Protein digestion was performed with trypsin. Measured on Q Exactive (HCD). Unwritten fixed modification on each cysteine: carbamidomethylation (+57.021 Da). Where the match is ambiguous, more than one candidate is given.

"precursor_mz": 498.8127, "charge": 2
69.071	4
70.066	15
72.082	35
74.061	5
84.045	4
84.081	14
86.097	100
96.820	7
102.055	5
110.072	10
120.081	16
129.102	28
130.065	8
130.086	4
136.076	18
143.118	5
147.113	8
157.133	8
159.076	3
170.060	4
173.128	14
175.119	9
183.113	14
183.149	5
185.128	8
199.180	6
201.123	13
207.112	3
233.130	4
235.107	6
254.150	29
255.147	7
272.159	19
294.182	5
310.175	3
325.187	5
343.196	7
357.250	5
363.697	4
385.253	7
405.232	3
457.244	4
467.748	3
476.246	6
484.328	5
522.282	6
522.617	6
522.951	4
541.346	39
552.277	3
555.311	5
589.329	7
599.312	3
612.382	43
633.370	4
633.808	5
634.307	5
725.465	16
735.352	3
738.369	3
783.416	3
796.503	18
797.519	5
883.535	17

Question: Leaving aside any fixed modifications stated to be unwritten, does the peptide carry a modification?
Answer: No modifications to list.

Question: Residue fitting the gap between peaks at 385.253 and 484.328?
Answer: Gap: 99.075 | Match: valine (V) | Residue mass: 99.068

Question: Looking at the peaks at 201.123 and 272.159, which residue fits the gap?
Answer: A gap of 71.036 fits alanine (A), residue mass 71.037.

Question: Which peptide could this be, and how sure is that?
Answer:
1. ISALAGVLPR (confidence 0.99)

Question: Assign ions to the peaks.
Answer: 86.097 (immonium L/I); 541.346 (y5); 72.082 (immonium V); 254.150 (b3-H2O); 272.159 (b3); 796.503 (y8); 883.535 (y9); 725.465 (b8); 70.066 (immonium P); 183.113 (b2-H2O); 173.128 (a2); 201.123 (b2); 175.119 (y1); 157.133 (internal AL-CO); 185.128 (internal AL); 385.253 (y3); 255.147 (y2-NH3); 343.196 (internal SALA); 484.328 (y4); 159.076 (internal SA)